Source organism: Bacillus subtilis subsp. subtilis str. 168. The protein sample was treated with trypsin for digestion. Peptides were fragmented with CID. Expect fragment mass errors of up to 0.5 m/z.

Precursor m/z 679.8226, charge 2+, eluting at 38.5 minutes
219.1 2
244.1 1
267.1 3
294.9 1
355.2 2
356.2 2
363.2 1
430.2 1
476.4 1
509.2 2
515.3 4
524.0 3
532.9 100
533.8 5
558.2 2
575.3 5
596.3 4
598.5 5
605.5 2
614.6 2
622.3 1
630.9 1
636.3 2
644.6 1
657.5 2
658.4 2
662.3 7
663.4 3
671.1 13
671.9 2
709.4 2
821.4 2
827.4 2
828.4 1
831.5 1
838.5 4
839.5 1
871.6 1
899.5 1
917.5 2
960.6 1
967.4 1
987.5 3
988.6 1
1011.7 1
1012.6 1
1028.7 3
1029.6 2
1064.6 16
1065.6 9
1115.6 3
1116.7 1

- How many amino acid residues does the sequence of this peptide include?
  Length: 11 residues.

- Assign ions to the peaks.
  596.3 [y_5] | 709.4 [y_6 +L] | 838.5 [y_7 +E] | 1064.6 [y_9 +PE] | 532.9 [y_9²⁺] | 598.5 [y_10²⁺ +M] | 987.5 [b_8] | 1115.6 [b_9 +Q] | 821.4 [y_7-NH3] | 524.0 [y_9-H2O²⁺] | 267.1 [a_2] | 671.1 [prec-H2O²⁺] | 839.5 [y_7 iso1] | 988.6 [b_8 iso1] | 1065.6 [y_9 iso1] | 1116.7 [b_9 iso1]

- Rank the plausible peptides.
  YMPEELSHQPK, almost certain

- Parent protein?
  Asparagine synthetase [glutamine-hydrolyzing] 1 (asnB, P54420), residues 617 to 627.

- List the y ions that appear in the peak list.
  y5, y6, y7, y9 and y10.

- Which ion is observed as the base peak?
  m/z: 532.9 | Ion: y_9²⁺ | Description: the last 9 residues (PEELSHQPK), charge 2+